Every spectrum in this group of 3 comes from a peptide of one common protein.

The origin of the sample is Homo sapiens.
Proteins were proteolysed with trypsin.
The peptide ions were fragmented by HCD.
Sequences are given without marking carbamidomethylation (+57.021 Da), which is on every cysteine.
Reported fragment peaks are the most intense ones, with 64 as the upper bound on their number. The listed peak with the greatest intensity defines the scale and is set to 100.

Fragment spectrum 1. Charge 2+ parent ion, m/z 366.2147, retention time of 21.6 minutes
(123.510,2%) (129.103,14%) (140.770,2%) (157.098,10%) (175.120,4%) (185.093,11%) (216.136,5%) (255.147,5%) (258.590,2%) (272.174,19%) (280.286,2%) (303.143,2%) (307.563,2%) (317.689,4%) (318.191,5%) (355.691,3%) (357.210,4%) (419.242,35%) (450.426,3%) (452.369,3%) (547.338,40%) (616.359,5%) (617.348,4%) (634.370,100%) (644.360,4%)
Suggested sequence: PSKFPR [very high]
Peak identities: 634.370 is y5; 547.338 is y4; 419.242 is y3; 272.174 is y2; 185.093 is b2; 157.098 is a2; 216.136 is internal SK; 255.147 is y2-17; 616.359 is y5-18; 317.689 is y5(2+); 617.348 is y5-17; 357.210 is precursor-18(2+); 175.120 is y1

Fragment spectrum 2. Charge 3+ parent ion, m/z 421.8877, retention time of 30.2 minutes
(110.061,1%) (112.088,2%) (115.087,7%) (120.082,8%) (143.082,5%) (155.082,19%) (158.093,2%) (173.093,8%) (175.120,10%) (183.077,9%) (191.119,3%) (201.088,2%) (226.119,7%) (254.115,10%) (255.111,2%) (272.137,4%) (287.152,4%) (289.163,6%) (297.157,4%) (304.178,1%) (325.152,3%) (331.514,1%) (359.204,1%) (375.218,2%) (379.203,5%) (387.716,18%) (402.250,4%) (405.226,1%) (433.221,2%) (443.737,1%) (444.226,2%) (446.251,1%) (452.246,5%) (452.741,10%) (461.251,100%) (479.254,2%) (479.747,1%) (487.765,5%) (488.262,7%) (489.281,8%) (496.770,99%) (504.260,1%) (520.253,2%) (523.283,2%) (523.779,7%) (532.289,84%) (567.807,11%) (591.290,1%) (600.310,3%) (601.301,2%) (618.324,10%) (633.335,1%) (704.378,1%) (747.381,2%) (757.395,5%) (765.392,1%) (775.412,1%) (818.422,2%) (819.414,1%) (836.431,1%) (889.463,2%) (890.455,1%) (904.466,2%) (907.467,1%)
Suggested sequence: EAAAFRESLNR [very high]
Peak identities: 461.251 is y7(2+); 496.770 is y8(2+); 532.289 is y9(2+); 387.716 is y6(2+); 567.807 is y10(2+); 618.324 is y5; 175.120 is y1; 452.741 is y7-17(2+); 254.115 is b3-18; 183.077 is b2-18; 120.082 is immonium F; 489.281 is y4; 173.093 is a2; 115.087 is internal AA-28; 523.779 is y9-17(2+); 289.163 is y2; 143.082 is internal AA; 487.765 is y8-18(2+); 379.203 is y6-17(2+); 757.395 is y6-17; 452.246 is y7-18(2+); 402.250 is y3; 272.137 is y2-17; 325.152 is b4-18; 600.310 is y5-18; 523.283 is y9-18(2+); 904.466 is y7-17; 201.088 is b2; 158.093 is y1-17; 601.301 is y5-17; 112.088 is immonium R-17; 375.218 is internal AFR; 433.221 is internal FRE; 520.253 is internal FRES; 446.251 is internal AAFR; 331.514 is y8(3+); 304.178 is internal FR; 504.260 is internal AFRE

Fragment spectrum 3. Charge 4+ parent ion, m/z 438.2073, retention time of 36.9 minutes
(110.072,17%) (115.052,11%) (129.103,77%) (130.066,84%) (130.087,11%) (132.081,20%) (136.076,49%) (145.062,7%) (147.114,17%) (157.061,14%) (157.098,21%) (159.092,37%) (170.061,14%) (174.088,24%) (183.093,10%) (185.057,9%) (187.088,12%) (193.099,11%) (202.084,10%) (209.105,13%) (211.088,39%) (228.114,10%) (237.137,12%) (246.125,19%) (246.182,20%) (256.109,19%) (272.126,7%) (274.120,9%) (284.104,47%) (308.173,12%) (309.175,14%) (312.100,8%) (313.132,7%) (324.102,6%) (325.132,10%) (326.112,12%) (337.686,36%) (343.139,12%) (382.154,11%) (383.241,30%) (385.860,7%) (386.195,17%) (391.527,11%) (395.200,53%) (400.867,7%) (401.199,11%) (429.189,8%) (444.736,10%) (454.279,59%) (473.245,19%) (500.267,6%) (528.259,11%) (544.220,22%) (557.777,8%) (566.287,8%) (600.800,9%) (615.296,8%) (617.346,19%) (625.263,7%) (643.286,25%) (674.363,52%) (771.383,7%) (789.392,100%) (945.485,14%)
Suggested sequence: NSWGSSWGVDGYAHVK [very high]
Peak identities: 789.392 is y7; 129.103 is y1-18; 454.279 is y4; 395.200 is y7(2+); 674.363 is y6; 136.076 is immonium Y; 159.092 is immonium W; 337.686 is y6(2+); 383.241 is y3; 174.088 is a2; 157.098 is internal GV; 246.182 is y2; 617.346 is y5; 473.245 is y9(2+); 256.109 is internal SW-18; 246.125 is internal SW-28; 147.114 is y1; 110.072 is immonium H; 386.195 is y7-18(2+); 309.175 is y5(2+); 945.485 is y9; 209.105 is internal AH; 308.173 is internal AHV; 237.137 is internal HV; 130.087 is y1-17; 202.084 is b2; 444.736 is y8(2+); 274.120 is internal SW; 600.800 is y11-18(2+); 185.057 is b2-17; 557.777 is y10-17(2+); 429.189 is internal GYAH; 566.287 is y10(2+); 272.126 is internal GVD; 771.383 is y7-18; 145.062 is internal GS

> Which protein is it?
Cathepsin O (CTSO, P43234).

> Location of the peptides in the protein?
EAAAFRESLNR (40-50), PSKFPR (89-94), NSWGSSWGVDGYAHVK (289-304).

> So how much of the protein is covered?
33 of 321 amino acid residues (10%).